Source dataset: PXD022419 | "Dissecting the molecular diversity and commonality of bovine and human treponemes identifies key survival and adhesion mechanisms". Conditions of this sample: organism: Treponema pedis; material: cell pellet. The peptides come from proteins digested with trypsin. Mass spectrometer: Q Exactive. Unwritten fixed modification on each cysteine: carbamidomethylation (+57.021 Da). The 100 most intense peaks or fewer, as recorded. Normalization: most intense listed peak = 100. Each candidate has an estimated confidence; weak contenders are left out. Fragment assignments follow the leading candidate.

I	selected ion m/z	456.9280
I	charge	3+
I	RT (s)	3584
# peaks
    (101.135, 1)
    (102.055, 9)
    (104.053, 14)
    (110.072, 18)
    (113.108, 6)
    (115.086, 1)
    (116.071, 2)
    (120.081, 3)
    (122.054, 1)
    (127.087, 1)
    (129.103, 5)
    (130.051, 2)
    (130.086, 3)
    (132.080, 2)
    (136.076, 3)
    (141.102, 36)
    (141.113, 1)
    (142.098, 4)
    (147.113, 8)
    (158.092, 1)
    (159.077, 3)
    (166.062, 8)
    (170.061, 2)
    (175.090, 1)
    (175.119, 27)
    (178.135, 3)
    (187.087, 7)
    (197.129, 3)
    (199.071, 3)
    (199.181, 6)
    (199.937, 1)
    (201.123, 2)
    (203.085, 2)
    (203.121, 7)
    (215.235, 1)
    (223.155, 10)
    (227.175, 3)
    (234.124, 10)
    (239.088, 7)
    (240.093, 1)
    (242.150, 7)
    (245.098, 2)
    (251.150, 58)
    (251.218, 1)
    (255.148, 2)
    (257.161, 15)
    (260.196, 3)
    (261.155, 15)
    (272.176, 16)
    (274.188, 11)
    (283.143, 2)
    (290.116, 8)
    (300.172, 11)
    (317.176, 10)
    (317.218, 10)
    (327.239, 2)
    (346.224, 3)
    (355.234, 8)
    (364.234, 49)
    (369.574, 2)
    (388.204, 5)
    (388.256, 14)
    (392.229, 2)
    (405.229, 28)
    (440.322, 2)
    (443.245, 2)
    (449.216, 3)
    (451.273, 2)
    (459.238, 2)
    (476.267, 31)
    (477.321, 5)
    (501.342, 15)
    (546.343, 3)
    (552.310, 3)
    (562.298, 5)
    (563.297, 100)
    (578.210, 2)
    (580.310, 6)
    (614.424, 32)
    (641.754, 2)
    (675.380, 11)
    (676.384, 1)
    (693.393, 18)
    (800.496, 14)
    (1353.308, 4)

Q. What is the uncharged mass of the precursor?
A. 1367.762 Da, obtained as 3 × (m/z − 1.00728).

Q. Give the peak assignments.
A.
102.055	Imm-E
104.053	Imm-M
110.072	Imm-H
158.092	y1-17
159.077	int SA
175.090	int AM-28
175.119	y1
199.181	int LL-28
201.123	int LS
203.085	int AM
223.155	a2
227.175	int LL
251.150	b2
257.161	y2-17
274.188	y2
290.116	int SAM
346.224	b3-18
364.234	b3
388.204	y3-17
405.229	y3
459.238	y4-17
476.267	y4
477.321	b4
546.343	b5-18
563.297	y5
675.380	b6-18
676.384	b6-18 13C
693.393	b6

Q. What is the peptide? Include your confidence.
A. LHLLSEISAMVR
P(correct): 99%
Likely also present: IWILAGLK, charge 2, m/z 457.30; its peaks: y1 147.113, y2 260.196, b2 300.172, y3 317.218, y4 388.256, y5 501.342, y6 614.424